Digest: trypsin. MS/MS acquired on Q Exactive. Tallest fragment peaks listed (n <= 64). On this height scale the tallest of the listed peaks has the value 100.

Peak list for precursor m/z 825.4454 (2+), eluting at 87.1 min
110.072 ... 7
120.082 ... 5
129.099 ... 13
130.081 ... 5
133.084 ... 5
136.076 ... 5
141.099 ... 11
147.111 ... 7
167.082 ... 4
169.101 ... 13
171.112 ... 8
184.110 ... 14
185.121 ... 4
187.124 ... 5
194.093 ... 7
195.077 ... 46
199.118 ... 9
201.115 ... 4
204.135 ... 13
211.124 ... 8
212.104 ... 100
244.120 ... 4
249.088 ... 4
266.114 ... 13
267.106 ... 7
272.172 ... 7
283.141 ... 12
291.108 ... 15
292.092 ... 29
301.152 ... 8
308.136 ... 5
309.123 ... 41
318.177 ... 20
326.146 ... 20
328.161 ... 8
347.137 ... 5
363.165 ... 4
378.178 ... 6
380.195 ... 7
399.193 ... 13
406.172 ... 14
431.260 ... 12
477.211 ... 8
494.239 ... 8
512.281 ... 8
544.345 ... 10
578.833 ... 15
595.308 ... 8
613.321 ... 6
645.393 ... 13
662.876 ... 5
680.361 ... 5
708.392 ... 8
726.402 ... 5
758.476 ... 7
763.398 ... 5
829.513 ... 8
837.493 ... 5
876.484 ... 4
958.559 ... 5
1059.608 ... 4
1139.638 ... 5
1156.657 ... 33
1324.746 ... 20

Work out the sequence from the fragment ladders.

The uncharged mass of the precursor at m/z 825.4454 (2+) is 1648.876 Da.

y series from the C-terminal end, starting value H2O + H+ (19.018):
y1 147.111: +128.093 = K
y2 204.135: +57.024 = G
y3 318.177: +114.042 = N
y4 431.260: +113.083 = L/I
y5 544.345: +113.085 = L/I
y6 645.393: +101.048 = T
y7 758.476: +113.083 = L/I
y8 829.513: +71.037 = A
y9 958.559: +129.046 = E
y10 1059.608: +101.049 = T
y11 1156.657: +97.049 = P
y13 1324.746: +168.089 = a mass that would fit A + P
Remainder from the last y ion to MH+: 325.14 = a stretch of undetermined residues

b-ion series, N-terminus onward, starting at 1.007 (a proton):
b2 212.104: +211.097 = a mass that would fit N + P
b3 326.146: +114.042 = N
b5 494.239: +168.093 = a mass that would fit A + P

Combined: <211.097>N<168.093>PTEALTLLNGK. These steps give only the mass of each gap. I and L are not distinguished.

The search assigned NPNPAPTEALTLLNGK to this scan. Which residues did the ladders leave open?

NP weighs 211.096, for the gap of 211.097.
PA weighs 168.090, for the gap of 168.093.
The whole peptide comes to 1648.878 Da, against 1648.876 measured.

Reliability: 0.99
Labelled peaks: y1 (147.111), y2 (204.135), y3 (318.177), y4 (431.260), y5 (544.345), y6 (645.393), y7 (758.476), y8 (829.513), y9 (958.559), y10 (1059.608), y11 (1156.657), y11 2+ (578.833), y13 (1324.746), y13 2+ (662.876), b2 (212.104), b3 (326.146), b5 (494.239), y3-NH3 (301.152), y11-NH3 (1139.638), b2-H2O (194.093), b2-NH3 (195.077), b3-H2O (308.136), b3-NH3 (309.123), b4-NH3 (406.172), b5-NH3 (477.211), a2 (184.110), int(NPA) (283.141), int(PNPA) (380.195), int(PTEALT) (613.321)